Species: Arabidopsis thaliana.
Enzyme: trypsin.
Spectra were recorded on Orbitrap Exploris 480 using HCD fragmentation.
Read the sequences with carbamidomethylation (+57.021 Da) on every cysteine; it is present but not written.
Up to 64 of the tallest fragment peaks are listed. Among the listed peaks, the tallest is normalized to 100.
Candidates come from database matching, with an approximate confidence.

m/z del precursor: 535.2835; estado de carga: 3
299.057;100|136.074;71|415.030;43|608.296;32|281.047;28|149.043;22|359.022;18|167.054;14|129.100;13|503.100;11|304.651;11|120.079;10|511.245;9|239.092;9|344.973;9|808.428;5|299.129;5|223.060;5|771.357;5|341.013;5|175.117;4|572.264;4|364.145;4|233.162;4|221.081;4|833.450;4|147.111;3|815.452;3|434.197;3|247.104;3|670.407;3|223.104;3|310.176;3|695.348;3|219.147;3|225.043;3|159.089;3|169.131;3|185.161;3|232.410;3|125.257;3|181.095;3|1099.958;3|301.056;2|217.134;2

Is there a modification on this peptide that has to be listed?
No reportable modification.

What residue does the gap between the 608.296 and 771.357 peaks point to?
It works out to 163.061, which fits tyrosine (Y) (residue mass 163.063).

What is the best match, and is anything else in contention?
VKEILSYYPSNYK [very high]

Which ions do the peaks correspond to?
y1 = 147.111, y2 = 310.176, y4 = 511.245, y5 = 608.296, y5^2+ = 304.651, y6 = 771.357, b6 = 670.407, y1-18 = 129.100, b7-18 = 815.452, int(PSN) = 299.129, immonium Y = 136.074